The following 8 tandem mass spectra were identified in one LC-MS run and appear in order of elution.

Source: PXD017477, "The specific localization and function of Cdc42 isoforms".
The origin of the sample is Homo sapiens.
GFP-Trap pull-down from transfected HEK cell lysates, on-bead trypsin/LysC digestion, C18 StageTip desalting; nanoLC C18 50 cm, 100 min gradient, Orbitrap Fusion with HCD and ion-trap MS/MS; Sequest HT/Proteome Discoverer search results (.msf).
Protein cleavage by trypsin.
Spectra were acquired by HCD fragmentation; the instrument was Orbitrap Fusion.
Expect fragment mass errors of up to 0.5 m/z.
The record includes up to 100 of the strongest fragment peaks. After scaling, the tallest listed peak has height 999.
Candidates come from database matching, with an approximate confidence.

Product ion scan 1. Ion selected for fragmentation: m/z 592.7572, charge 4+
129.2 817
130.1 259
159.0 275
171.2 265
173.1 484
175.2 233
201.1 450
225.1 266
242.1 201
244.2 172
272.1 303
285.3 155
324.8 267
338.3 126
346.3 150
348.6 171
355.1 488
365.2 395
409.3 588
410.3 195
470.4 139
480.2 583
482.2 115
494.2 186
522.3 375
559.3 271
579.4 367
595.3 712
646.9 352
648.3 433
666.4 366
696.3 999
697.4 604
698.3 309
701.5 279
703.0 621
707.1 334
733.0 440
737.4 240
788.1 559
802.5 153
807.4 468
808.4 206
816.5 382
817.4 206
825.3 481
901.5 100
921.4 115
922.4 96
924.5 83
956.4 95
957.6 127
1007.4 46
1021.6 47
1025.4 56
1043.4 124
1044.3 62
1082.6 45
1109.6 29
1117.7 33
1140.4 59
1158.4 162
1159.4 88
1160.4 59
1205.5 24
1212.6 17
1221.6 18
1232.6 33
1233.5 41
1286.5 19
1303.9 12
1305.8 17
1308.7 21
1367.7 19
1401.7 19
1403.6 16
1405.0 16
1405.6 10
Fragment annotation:
m/z 175.2: y1
m/z 225.1: b2
m/z 244.2: y2-H2O
m/z 338.3: b3
m/z 348.6: y6²⁺
m/z 365.2: y3
m/z 409.3: b4
m/z 410.3: b4 M+1
m/z 480.2: y4
m/z 522.3: b5 or y9²⁺
m/z 579.4: b6
m/z 595.3: y5
m/z 648.3: b7-H2O
m/z 666.4: b7
m/z 696.3: y6
m/z 701.5: y12²⁺
m/z 703.0: b20³⁺
m/z 707.1: b14²⁺
m/z 737.4: b8
m/z 816.5: y14²⁺
m/z 825.3: y7
m/z 956.4: y8
m/z 1025.4: y9-H2O
m/z 1043.4: y9
m/z 1044.3: y9 M+1
m/z 1082.6: b11
m/z 1140.4: y10-H2O
m/z 1158.4: y10
m/z 1159.4: y10 M+1
m/z 1286.5: y11
m/z 1308.7: b13-NH3
m/z 1401.7: y12
Best hit: HSLALGSATEDKDSMETDDCSR
Estimated probability: 90%

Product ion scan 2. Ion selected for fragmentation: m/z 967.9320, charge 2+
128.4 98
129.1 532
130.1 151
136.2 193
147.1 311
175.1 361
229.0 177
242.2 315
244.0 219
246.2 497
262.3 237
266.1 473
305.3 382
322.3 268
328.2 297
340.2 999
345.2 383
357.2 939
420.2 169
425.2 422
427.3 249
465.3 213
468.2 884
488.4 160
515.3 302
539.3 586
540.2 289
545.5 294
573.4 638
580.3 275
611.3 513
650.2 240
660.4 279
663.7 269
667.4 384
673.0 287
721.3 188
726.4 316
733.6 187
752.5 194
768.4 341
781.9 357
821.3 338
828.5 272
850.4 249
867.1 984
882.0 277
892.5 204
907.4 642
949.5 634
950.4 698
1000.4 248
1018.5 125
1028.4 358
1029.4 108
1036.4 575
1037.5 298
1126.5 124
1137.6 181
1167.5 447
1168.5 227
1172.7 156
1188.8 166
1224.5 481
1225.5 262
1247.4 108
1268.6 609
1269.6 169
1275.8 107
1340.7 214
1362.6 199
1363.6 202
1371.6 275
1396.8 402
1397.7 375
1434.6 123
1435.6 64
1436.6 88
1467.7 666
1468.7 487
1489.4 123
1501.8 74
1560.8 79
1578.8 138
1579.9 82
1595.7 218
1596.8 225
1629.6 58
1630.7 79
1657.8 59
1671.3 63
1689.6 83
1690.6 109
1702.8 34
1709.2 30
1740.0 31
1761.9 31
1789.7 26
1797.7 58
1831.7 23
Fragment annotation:
m/z 129.1: y1-H2O
m/z 147.1: y1
m/z 175.1: a2
m/z 246.2: y2
m/z 328.2: y3-NH3
m/z 340.2: b3
m/z 345.2: y3
m/z 468.2: b4
m/z 539.3: b5
m/z 573.4: y5
m/z 650.2: b6-NH3
m/z 660.4: y6
m/z 667.4: b6
m/z 768.4: b7
m/z 850.4: y8
m/z 867.1: y16²⁺
m/z 907.4: y9
m/z 1018.5: y10-H2O
m/z 1028.4: b9
m/z 1029.4: b9 M+1
m/z 1036.4: y10
m/z 1037.5: y10 M+1
m/z 1167.5: y11
m/z 1168.5: y11 M+1
m/z 1268.6: y12
m/z 1269.6: y12 M+1
m/z 1362.6: b13
m/z 1363.6: b13 M+1
m/z 1396.8: y13
m/z 1397.7: y13 M+1
m/z 1467.7: y14
m/z 1468.7: y14 M+1
m/z 1578.8: y15-NH3
m/z 1579.9: y15-NH3 M+1
m/z 1595.7: y15
m/z 1596.8: y15 M+1
m/z 1689.6: b16
Best hit: AMHQAQTMEGCSSPMVVK
Estimated probability: 90%

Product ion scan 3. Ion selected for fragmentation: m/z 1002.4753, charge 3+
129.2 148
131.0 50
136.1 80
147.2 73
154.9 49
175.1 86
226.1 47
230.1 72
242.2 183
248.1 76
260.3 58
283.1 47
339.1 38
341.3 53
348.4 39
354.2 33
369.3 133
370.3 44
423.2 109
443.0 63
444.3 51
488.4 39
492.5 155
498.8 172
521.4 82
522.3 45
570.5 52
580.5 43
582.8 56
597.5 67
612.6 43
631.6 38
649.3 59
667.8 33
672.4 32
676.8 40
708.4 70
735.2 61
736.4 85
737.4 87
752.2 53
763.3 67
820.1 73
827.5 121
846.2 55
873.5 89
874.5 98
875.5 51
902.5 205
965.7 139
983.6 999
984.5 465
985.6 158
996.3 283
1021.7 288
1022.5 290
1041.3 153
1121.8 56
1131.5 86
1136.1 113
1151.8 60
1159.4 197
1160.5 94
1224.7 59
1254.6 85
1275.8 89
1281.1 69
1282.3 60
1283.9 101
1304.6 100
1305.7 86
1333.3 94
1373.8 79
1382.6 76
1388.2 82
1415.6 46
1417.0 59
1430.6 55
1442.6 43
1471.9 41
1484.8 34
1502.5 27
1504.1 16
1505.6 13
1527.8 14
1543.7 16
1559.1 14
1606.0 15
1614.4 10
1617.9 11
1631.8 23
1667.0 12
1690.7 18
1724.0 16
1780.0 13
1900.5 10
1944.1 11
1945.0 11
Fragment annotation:
m/z 129.2: y1-H2O
m/z 136.1: immonium Y
m/z 147.2: y1
m/z 242.2: b2
m/z 260.3: y2
m/z 341.3: b3
m/z 649.3: y6
m/z 736.4: y7
m/z 873.5: y8
m/z 1151.8: y20²⁺
m/z 1275.8: y22²⁺
m/z 1333.3: y23²⁺
m/z 1382.6: y24²⁺
m/z 1484.8: y13-H2O
m/z 1502.5: y13
m/z 1631.8: y14
Best hit: IQVDTFKQNENGEYTDHLHSASCQIK
Estimated probability: 90%

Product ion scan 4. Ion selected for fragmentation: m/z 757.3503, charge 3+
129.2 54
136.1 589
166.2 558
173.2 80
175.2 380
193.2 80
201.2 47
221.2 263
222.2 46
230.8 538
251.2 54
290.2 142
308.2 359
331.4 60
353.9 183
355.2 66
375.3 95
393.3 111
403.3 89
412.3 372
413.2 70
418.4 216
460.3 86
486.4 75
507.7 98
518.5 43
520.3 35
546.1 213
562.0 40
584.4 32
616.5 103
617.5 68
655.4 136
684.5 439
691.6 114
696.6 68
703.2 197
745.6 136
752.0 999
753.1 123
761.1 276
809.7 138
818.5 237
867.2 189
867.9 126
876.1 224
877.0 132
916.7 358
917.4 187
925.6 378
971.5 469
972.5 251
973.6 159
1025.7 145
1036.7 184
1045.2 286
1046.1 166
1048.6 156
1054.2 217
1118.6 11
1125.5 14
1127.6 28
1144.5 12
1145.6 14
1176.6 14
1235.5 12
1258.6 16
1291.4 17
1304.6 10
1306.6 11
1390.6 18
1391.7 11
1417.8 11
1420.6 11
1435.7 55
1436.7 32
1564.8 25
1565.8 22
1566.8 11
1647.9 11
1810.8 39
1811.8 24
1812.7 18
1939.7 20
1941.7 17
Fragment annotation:
m/z 136.1: immonium Y
m/z 166.2: y2²⁺
m/z 175.2: y1
m/z 193.2: a2
m/z 221.2: b2
m/z 230.8: y3²⁺
m/z 290.2: b3-H2O
m/z 308.2: b3
m/z 331.4: y2
m/z 353.9: y5²⁺
m/z 375.3: y9³⁺
m/z 393.3: a4
m/z 403.3: b4-H2O
m/z 418.4: y6²⁺
m/z 460.3: y3
m/z 507.7: y12³⁺
m/z 520.3: b5
m/z 546.1: y13³⁺
m/z 562.0: y9²⁺
m/z 584.4: y14³⁺
m/z 655.4: y16³⁺
m/z 684.5: y17³⁺
m/z 696.6: y11²⁺
m/z 703.2: y18³⁺
m/z 761.1: y12²⁺
m/z 809.7: y13-H2O²⁺
m/z 818.5: y13²⁺
m/z 867.2: y14-H2O²⁺
m/z 876.1: y14²⁺
m/z 916.7: y15-H2O²⁺
m/z 925.6: y15²⁺
m/z 1025.7: y17²⁺
m/z 1045.2: y18-H2O²⁺
m/z 1048.6: b18²⁺
m/z 1054.2: y18²⁺
m/z 1435.7: b13
m/z 1436.7: b13 M+1
m/z 1564.8: b14
m/z 1565.8: b14 M+1
m/z 1810.8: b16
m/z 1811.8: b16 M+1
Best hit: YGSIVDDERLSAEEMDERR
Estimated probability: 99%
PTMs: none; Calculated monoisotopic mass: 2269.0281 Da; Error: +0.4 ppm

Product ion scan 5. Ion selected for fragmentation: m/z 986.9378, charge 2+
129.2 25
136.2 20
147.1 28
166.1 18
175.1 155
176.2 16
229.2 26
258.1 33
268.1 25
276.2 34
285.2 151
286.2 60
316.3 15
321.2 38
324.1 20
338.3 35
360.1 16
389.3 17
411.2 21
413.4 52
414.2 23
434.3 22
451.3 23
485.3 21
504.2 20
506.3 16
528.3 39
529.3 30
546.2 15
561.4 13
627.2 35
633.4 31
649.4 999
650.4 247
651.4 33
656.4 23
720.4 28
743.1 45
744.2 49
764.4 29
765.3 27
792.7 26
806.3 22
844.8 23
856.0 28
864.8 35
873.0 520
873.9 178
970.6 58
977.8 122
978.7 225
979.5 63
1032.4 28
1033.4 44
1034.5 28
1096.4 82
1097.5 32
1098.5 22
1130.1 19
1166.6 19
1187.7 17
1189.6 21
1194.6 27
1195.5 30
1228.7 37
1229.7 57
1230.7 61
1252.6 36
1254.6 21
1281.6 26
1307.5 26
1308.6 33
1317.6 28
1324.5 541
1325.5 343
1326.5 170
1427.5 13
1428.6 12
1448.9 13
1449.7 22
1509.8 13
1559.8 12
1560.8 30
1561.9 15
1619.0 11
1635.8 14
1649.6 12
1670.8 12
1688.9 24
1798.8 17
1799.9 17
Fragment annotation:
m/z 136.2: immonium Y
m/z 175.1: y1
m/z 229.2: b2
m/z 321.2: y2-NH3
m/z 338.3: y2
m/z 434.3: y3-NH3
m/z 451.3: y3
m/z 649.4: y5
m/z 650.4: y5 M+1
m/z 720.4: y12²⁺
m/z 744.2: b7-H2O
m/z 764.4: y6
m/z 873.0: y15²⁺
m/z 977.8: precursor-H2O²⁺
m/z 1033.4: y8-H2O
m/z 1194.6: y10-NH3
m/z 1308.6: y11-NH3
m/z 1324.5: b12
m/z 1798.8: b16
m/z 1799.9: b16 M+1
Best hit: IDMSSNNGCMRDPTLYR
Estimated probability: 90%

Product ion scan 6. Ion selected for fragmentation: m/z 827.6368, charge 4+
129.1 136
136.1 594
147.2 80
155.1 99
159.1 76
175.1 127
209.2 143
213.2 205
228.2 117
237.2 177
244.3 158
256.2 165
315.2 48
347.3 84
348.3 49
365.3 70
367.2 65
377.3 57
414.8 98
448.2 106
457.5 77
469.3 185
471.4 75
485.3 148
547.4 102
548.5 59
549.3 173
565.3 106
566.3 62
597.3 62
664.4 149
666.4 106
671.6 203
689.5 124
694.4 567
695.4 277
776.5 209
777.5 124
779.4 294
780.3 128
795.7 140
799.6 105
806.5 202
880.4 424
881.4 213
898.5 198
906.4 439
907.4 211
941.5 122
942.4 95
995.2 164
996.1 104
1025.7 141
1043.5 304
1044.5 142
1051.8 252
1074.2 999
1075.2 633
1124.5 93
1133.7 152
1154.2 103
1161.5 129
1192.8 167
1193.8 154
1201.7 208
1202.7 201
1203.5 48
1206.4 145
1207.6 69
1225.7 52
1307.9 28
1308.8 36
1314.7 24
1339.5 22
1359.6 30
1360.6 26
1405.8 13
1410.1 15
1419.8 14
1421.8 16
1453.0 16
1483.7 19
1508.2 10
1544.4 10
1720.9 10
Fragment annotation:
m/z 136.1: immonium Y
m/z 175.1: y1
m/z 209.2: a2
m/z 228.2: y2-H2O
m/z 237.2: b2
m/z 365.3: b3
m/z 377.3: y3
m/z 448.2: y4
m/z 549.3: y5
m/z 565.3: b5
m/z 664.4: y6
m/z 666.4: a6
m/z 694.4: b6
m/z 695.4: b6 M+1
m/z 779.4: y7
m/z 780.3: y7 M+1
m/z 880.4: y8
m/z 881.4: y8 M+1
m/z 906.4: b8
m/z 907.4: b8 M+1
m/z 995.2: b19²⁺
m/z 1025.7: y18²⁺
m/z 1043.5: y9
m/z 1044.5: y9 M+1
m/z 1074.2: y19²⁺
m/z 1161.5: b11
m/z 1192.8: y22-H2O²⁺
m/z 1201.7: y22²⁺
m/z 1307.9: y24²⁺
Best hit: HVQSLEPDPGTPGSERTEALYYTDDTAMAR
Estimated probability: 99%
PTMs: none; Calculated monoisotopic mass: 3306.5099 Da; Error: +2.5 ppm

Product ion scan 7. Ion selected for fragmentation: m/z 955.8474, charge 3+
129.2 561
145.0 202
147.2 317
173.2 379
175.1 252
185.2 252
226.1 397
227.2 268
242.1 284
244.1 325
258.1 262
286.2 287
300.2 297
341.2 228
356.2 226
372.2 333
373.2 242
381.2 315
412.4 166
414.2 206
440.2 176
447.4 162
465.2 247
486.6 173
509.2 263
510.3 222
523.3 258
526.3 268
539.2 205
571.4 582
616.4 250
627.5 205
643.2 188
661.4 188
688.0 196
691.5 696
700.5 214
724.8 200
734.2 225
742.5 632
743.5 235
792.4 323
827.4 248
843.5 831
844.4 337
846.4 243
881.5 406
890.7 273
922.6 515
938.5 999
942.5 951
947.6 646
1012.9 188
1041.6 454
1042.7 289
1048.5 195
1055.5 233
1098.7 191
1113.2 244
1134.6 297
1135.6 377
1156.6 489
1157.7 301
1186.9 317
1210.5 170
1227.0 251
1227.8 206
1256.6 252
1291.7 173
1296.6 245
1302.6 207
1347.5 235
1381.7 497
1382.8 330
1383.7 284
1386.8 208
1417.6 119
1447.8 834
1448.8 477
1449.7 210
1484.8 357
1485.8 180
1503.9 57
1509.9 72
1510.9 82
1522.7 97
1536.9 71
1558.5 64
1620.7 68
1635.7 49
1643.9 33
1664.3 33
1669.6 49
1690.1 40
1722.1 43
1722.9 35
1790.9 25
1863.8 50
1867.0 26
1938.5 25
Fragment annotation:
m/z 145.0: a2
m/z 173.2: b2
m/z 175.1: y1
m/z 258.1: a3
m/z 286.2: b3
m/z 356.2: y3-NH3
m/z 372.2: y7²⁺
m/z 373.2: y3
m/z 414.2: b4
m/z 526.3: b5-NH3
m/z 571.4: y5
m/z 691.5: y13²⁺
m/z 742.5: y7
m/z 743.5: y7 M+1
m/z 843.5: y8
m/z 844.4: y8 M+1
m/z 922.6: y25³⁺
m/z 942.5: y9
m/z 1041.6: y10
m/z 1042.7: y10 M+1
m/z 1156.6: y11
m/z 1157.7: y11 M+1
m/z 1227.0: y22²⁺
m/z 1227.8: b11
m/z 1296.6: b24²⁺
m/z 1347.5: y24²⁺
m/z 1381.7: y13
m/z 1484.8: b13
m/z 1485.8: b13 M+1
m/z 1509.9: y14
m/z 1510.9: y14 M+1
Best hit: TALQEEIKSKVEQPQDVVTGNPTVVR
Estimated probability: 99%
PTMs: none; Calculated monoisotopic mass: 2864.5244 Da; Error: -1.4 ppm

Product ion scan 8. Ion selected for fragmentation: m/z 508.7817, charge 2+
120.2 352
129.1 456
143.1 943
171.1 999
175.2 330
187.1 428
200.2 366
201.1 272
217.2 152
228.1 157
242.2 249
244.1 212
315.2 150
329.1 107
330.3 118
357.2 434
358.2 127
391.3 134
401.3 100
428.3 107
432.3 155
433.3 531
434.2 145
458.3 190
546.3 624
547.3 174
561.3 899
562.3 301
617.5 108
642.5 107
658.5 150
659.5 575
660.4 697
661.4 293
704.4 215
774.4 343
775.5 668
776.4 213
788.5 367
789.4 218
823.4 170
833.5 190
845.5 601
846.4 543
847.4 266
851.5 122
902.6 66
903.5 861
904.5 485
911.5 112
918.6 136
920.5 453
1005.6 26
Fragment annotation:
m/z 143.1: a2
m/z 171.1: b2
m/z 175.2: y1
m/z 242.2: b3
m/z 329.1: a4
m/z 357.2: b4
m/z 358.2: b4 M+1
m/z 428.3: a5
m/z 458.3: y4
m/z 561.3: y5
m/z 562.3: y5 M+1
m/z 660.4: y6
m/z 661.4: y6 M+1
m/z 775.5: y7
m/z 776.4: y7 M+1
m/z 903.5: y9
m/z 904.5: y9 M+1
Best hit: LGADVCAVLR
Estimated probability: 90%